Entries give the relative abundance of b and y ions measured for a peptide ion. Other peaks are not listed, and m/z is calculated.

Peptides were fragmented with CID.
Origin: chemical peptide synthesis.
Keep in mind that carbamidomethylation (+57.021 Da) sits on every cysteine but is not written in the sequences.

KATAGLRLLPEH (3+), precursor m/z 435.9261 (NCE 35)
(156.077, 17) <y1>
(382.172, 13) <y3>
(462.803, 6) <b9^2>
(467.777, 4) <y8^2>
(495.256, 1) <y4>
(503.296, 8) <y9^2>
(511.329, 2) <b10^2>
(553.819, 28) <y10^2>
(575.851, 23) <b11^2>
(589.338, 100) <y11^2>
(924.599, 1) <b9>

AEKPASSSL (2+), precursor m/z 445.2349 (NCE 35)
(132.102, 4) <y1>
(201.087, 40) <b2>
(219.134, 20) <y2>
(249.140, 1) <b5^2>
(306.166, 7) <y3>
(329.182, 11) <b3>
(336.172, 6) <b7^2>
(379.688, 19) <b8^2>
(393.198, 19) <y4>
(426.235, 4) <b4>
(464.235, 4) <y5>
(497.272, 19) <b5>
(561.288, 66) <y6>
(584.304, 13) <b6>
(671.336, 30) <b7>
(689.383, 100) <y7>
(758.368, 40) <b8>
(818.425, 3) <y8>

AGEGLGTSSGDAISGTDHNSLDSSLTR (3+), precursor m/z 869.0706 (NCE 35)
(428.214, 5) <b5>
(485.235, 1) <b6>
(563.315, 7) <y5>
(565.283, 3) <y10^2>
(586.283, 1) <b7>
(673.315, 2) <b8>
(678.342, 2) <y6>
(701.831, 2) <y13^2>
(745.348, 10) <y14^2>
(760.347, 3) <b9>
(791.426, 1) <y7>
(801.890, 7) <y15^2>
(807.356, 3) <b18^2>
(837.408, 12) <y16^2>
(894.922, 2) <y17^2>
(923.432, 20) <y18^2>
(932.396, 2) <b11>
(966.948, 24) <y19^2>
(992.501, 3) <y9>
(1003.433, 3) <b12>
(1010.464, 38) <y20^2>
(1021.948, 2) <b22^2>
(1060.988, 25) <y21^2>
(1089.499, 100) <y22^2>
(1108.981, 1) <b24^2>
(1116.517, 3) <b13>
(1129.560, 2) <y10>
(1146.041, 9) <y23^2>
(1165.523, 3) <b25^2>
(1174.552, 10) <y24^2>
(1203.549, 5) <b14>
(1239.073, 1) <y25^2>
(1489.688, 1) <y14>

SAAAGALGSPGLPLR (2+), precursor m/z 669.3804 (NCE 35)
(230.114, 2) <b3>
(301.151, 2) <b4>
(358.172, 2) <b5>
(385.256, 54) <y3>
(429.209, 11) <b6>
(455.279, 1) <y9^2>
(498.340, 5) <y4>
(542.293, 34) <b7>
(554.827, 5) <y12^2>
(555.361, 6) <y5>
(590.346, 7) <y13^2>
(599.315, 15) <b8>
(652.414, 75) <y6>
(686.347, 20) <b9>
(739.446, 37) <y7>
(796.468, 100) <y8>
(840.421, 2) <b11>
(909.552, 28) <y9>
(953.505, 36) <b12>
(980.589, 6) <y10>
(1037.610, 10) <y11>
(1108.647, 1) <y12>
(1163.642, 2) <b14>

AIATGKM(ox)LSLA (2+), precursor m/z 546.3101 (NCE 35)
(185.128, 11) <b2>
(203.139, 12) <y2>
(256.166, 8) <b3>
(290.171, 10) <y3>
(339.696, 3) <y6^2>
(357.213, 12) <b4>
(401.728, 4) <b8^2>
(403.255, 3) <y4>
(414.235, 7) <b5>
(418.731, 8) <y8^2>
(445.244, 57) <b9^2>
(454.250, 57) <y9^2>
(501.786, 100) <b10^2>
(510.792, 7) <y10^2>
(678.385, 7) <y6>
(689.365, 7) <b7>
(735.407, 28) <y7>
(802.449, 38) <b8>
(836.455, 29) <y8>
(889.481, 65) <b9>
(907.492, 39) <y9>

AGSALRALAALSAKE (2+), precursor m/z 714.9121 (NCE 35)
(276.155, 12) <y2>
(287.135, 3) <b4>
(347.193, 5) <y3>
(400.219, 3) <b5>
(406.243, 2) <b9^2>
(434.225, 16) <y4>
(441.761, 4) <b10^2>
(498.303, 3) <b11^2>
(541.819, 3) <b12^2>
(547.309, 8) <y5>
(556.320, 6) <b6>
(607.367, 1) <y12^2>
(618.346, 11) <y6>
(627.357, 6) <b7>
(641.385, 12) <b14^2>
(650.883, 9) <y13^2>
(679.394, 2) <y14^2>
(689.383, 9) <y7>
(740.441, 20) <b8>
(802.467, 2) <y8>
(811.478, 27) <b9>
(873.504, 4) <y9>
(882.516, 41) <b10>
(995.600, 70) <b11>
(1029.605, 1) <y10>
(1082.632, 34) <b12>
(1153.669, 100) <b13>
(1281.764, 1) <b14>

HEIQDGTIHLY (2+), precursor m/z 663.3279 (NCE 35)
(267.109, 11) <b2>
(295.165, 3) <y2>
(380.193, 5) <b3>
(432.224, 14) <y3>
(508.251, 26) <b4>
(516.249, 100) <b9^2>
(545.308, 3) <y4>
(572.791, 55) <b10^2>
(623.278, 18) <b5>
(646.356, 7) <y5>
(703.377, 13) <y6>
(781.348, 3) <b7>
(818.404, 6) <y7>
(894.432, 22) <b8>
(946.463, 6) <y8>
(1031.490, 9) <b9>
(1059.547, 23) <y9>
(1188.589, 4) <y10>

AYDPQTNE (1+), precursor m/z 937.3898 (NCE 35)
(363.151, 2) <y3>
(491.210, 2) <y4>
(575.246, 8) <b5>
(588.262, 100) <y5>
(676.294, 28) <b6>
(703.289, 26) <y6>
(790.337, 37) <b7>

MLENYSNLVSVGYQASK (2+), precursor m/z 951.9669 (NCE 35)
(305.182, 2) <y3>
(374.174, 1) <b3>
(433.241, 5) <y4>
(488.217, 2) <b4>
(596.304, 9) <y5>
(651.281, 8) <b5>
(653.325, 97) <y6>
(738.313, 3) <b6>
(752.394, 21) <y7>
(765.383, 2) <y14^2>
(829.905, 2) <y15^2>
(839.426, 100) <y8>
(852.356, 2) <b7>
(938.494, 30) <y9>
(965.440, 8) <b8>
(1051.578, 10) <y10>
(1064.508, 35) <b9>
(1151.540, 7) <b10>
(1165.621, 10) <y11>
(1250.609, 17) <b11>
(1252.653, 28) <y12>
(1307.630, 3) <b12>
(1415.717, 6) <y13>
(1470.693, 4) <b13>
(1529.759, 6) <y14>
(1598.752, 3) <b14>
(1669.789, 2) <b15>
(1756.821, 2) <b16>